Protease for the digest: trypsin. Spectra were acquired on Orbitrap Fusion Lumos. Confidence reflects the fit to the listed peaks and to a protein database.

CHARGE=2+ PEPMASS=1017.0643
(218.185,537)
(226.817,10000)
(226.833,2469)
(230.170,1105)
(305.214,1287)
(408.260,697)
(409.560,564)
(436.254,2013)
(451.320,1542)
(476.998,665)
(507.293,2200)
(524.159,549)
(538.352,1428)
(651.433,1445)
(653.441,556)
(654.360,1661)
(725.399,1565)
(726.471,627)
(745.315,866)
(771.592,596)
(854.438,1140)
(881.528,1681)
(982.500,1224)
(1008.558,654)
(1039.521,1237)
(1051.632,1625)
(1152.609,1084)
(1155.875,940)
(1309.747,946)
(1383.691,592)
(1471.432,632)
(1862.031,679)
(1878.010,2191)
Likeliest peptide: [TMTpro]-MAFAEQGITELSK[TMTpro]
Conf.: very high, 99%
PTMs: a TMTpro tag on the N-terminus and a TMTpro tag on K13
Chemical formula: C78[13C]14H151N17[15N]4O27S
Precursor error: -1.0 ppm
Cleavages seen: 11 of 12
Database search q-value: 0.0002
Precursor neutral mass: 2032.114 Da
Explained peaks: 451.32 (y1); 538.35 (y2); 651.43 (y3); 881.53 (y5); 1051.63 (y7); 436.25 (b1); 507.29 (b2); 654.36 (b3); 725.40 (b4); 854.44 (b5); 982.50 (b6); 1039.52 (b7); 1152.61 (b8); 408.26 (a1); 1008.56 (precursor-NH3++); 305.21 (whole tag)